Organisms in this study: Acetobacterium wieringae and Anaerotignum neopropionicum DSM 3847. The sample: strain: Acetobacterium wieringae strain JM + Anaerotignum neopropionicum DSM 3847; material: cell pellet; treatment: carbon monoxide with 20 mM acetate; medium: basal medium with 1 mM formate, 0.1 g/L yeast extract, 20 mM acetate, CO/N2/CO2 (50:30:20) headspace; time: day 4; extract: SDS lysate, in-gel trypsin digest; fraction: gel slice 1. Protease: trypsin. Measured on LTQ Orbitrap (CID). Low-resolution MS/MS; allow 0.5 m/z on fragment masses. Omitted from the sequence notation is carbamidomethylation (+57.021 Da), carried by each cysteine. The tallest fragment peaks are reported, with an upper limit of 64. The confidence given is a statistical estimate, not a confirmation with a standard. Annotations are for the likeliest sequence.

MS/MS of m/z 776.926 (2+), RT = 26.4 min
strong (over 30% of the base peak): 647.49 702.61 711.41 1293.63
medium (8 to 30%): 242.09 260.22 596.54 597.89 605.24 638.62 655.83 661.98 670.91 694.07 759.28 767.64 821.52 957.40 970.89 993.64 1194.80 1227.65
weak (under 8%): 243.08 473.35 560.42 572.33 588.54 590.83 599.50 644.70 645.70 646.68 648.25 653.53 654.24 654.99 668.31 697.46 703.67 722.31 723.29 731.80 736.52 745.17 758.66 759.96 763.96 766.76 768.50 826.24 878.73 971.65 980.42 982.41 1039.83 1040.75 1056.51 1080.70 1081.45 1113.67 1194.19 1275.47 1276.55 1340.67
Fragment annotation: y2 at 260.22, y4 at 473.35, y5 at 560.42, y9 at 957.40, y10 at 1113.67, y11 at 1227.65, y12 at 1340.67, y12^2 at 670.91, b5 at 596.54, b7 at 821.52, b8 at 878.73, b9 at 993.64, b10 at 1080.70, b11 at 1194.80, b11^2 at 597.89, b12 at 1293.63, b12^2 at 647.49, y2-H2O at 242.09, y12-H2O^2 at 661.98, b13-H2O^2 at 702.61, b13^2 or y13-H2O^2 at 711.41
Likeliest peptide: LVLNRPQGDSNVQL [confident, 99%]
Mods: none; Molecular formula: C66H113N21O22; Theoretical neutral mass: 1551.8369 Da; Matched intensity: 67%; Residues the ladder does not order: L1-V2, P6-Q7, Q13-L14